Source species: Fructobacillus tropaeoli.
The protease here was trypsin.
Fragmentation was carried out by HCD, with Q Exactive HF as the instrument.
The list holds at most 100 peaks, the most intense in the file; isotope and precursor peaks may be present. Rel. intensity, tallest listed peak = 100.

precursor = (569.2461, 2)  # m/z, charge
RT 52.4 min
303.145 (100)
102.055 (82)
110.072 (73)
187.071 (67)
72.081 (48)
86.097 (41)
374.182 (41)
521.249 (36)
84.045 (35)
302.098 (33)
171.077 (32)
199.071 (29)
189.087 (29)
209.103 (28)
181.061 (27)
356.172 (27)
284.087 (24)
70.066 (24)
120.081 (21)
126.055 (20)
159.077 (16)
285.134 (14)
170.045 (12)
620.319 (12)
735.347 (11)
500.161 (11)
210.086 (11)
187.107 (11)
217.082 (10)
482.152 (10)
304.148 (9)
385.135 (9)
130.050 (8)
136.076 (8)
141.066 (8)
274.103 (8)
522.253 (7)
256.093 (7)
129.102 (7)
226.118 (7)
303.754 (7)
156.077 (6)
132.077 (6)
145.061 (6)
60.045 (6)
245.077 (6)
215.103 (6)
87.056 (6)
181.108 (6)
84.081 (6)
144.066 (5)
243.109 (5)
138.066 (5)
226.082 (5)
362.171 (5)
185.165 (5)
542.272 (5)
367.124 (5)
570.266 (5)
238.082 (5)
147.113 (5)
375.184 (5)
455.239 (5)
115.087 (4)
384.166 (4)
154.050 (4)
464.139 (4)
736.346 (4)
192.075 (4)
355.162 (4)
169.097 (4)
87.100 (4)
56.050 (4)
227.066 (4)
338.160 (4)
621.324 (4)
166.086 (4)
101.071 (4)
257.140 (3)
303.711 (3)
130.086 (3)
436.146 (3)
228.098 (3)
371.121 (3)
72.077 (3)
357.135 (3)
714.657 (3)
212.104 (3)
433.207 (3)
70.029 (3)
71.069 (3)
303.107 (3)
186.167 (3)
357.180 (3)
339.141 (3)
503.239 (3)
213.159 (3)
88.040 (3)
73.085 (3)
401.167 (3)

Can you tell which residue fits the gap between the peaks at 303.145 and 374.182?
The observed gap, 71.037, agrees with the residue mass of alanine (A), 71.037.

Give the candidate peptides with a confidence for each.
ESGEDVFAHF
Est. probability: 99%

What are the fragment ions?
imm S at 60.05, imm V at 72.08, imm V 13C at 73.09, imm E-H2O at 84.05, imm D at 88.04, a1 at 102.06, imm H at 110.07, imm F at 120.08, internal SG at 145.06, internal GE-CO at 159.08, y1 at 166.09, internal AH-CO at 181.11, internal GE at 187.07, internal DV-CO at 187.11, a2 at 189.09, b2-H2O at 199.07, internal AH at 209.10, internal DV at 215.10, b2 at 217.08, internal ED-H2O at 227.07, internal ED at 245.08, b3-H2O at 256.09, b3 at 274.10, internal GED-H2O at 284.09, y2-H2O at 285.13, internal GED at 302.10, y2 at 303.15, y2 13C at 304.15, y3-H2O at 356.17, internal DVF at 362.17, y3 at 374.18, y3 13C at 375.18, b4-H2O at 385.14, internal GEDV at 401.17, internal DVFA at 433.21, internal VFAH at 455.24, b5-H2O at 500.16, y4-H2O at 503.24, y4 at 521.25, y4 13C at 522.25, y5 at 620.32, y5 13C at 621.32, y6 at 735.35, y6 13C at 736.35